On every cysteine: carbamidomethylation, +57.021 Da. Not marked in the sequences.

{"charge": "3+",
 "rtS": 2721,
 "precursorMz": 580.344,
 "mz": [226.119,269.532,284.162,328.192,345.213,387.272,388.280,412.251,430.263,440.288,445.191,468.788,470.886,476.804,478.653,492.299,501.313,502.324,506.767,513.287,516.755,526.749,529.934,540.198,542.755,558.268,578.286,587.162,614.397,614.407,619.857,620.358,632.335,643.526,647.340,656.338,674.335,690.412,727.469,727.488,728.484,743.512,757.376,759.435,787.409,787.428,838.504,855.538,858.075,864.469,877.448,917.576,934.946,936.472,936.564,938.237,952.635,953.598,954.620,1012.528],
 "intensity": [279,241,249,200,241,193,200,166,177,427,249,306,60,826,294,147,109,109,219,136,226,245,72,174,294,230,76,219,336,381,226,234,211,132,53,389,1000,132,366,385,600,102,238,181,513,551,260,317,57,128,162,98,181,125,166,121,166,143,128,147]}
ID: KTSIDELPQLLNVLR [80%] or KTSIDELPQLLNVIR [20%]
Fragment annotation for the first candidate: y3 +VLR at 387.272 | y4 +N at 501.313 | y5 +L at 614.397 | y6 +L at 727.488 | y7 +Q at 855.538 | y8^2+ +P at 476.804 | b4 at 430.263 | b6 +DE at 674.335 | b7 +L at 787.428 | b9 +PQ at 1012.528 | b9^2+ at 506.767 | b11^2+ +LL at 619.857 | y7-17 at 838.504 | b4-18 at 412.251 | b6-18 at 656.338 | internal LLNV at 440.288 | internal SIDE at 445.191 | b11^2+ 13C at 620.358

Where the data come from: Source species: Caulobacter vibrioides NA1000. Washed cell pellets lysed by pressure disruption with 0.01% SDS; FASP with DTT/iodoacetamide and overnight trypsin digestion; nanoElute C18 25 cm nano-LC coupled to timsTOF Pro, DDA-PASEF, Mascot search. Experimental condition: strain: NA1000; material: whole cells. The proteins had been digested by trypsin. Acquisition was done on timsTOF Pro.